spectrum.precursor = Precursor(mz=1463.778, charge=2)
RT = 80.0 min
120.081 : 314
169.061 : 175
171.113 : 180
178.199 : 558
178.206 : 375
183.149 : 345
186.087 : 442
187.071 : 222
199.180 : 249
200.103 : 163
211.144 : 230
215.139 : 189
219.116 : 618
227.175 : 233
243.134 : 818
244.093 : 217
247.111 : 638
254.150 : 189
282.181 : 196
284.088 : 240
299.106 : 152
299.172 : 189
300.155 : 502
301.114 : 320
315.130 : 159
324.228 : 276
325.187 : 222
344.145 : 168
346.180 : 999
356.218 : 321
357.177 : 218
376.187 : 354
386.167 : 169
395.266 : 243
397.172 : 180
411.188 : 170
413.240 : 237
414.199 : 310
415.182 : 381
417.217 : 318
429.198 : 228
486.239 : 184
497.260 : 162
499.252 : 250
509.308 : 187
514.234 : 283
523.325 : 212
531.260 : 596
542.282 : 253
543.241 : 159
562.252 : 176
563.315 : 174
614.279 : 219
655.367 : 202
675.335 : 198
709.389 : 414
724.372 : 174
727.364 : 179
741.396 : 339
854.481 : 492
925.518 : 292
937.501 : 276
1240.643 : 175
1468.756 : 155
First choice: M(ox)VVANPILAQADIDFLLGELELLGQDL [85%]
Chemical formula: C132H216N30O42S
Explained intensity: 53%
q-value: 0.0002
Protein: Cysteine sulfinic acid decarboxylase (Csad, Q9DBE0)
Species: Mus musculus
Precursor neutral mass: 2925.541 Da
Residues the ladder does not order: M1-V2, P6-I7, Q10-L27
Explained peaks: 247.111 b2; 346.180 b3; 417.217 b4; 531.260 b5; 741.396 b7; 854.481 b8; 925.518 b9; 357.177 y3-H2O; 414.199 y4-H2O; 415.182 y4-NH3; 282.181 b3-CH4SO; 514.234 b5-NH3; 724.372 b7-NH3; 219.116 a2; 299.172 internal LGQ; 300.155 internal ADI; 301.114 internal GQD; 315.130 internal QAD; 324.228 internal PIL; 325.187 internal NPI; 344.145 internal DID; 356.218 internal LEL; 376.187 internal IDF; 386.167 internal AQAD; 395.266 internal PILA; 413.240 internal LLGE; 429.198 internal GELE; 523.325 internal PILAQ; 120.081 immonium F

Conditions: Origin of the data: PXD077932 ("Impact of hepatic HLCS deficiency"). Species sampled: Mus musculus. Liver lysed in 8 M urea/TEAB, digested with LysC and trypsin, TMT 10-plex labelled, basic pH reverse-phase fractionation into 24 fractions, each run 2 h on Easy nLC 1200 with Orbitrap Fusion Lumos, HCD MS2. Sample conditions: run type: fraction series; material: liver; genotype: Hlcs floxed; time: 24 h fasted; tmt mix: eGFP-injected control and iCre-injected Hlcs liver knockout; fraction: 2. The digesting enzyme was trypsin. Fragment spectra were generated by HCD and measured on Orbitrap Fusion Lumos.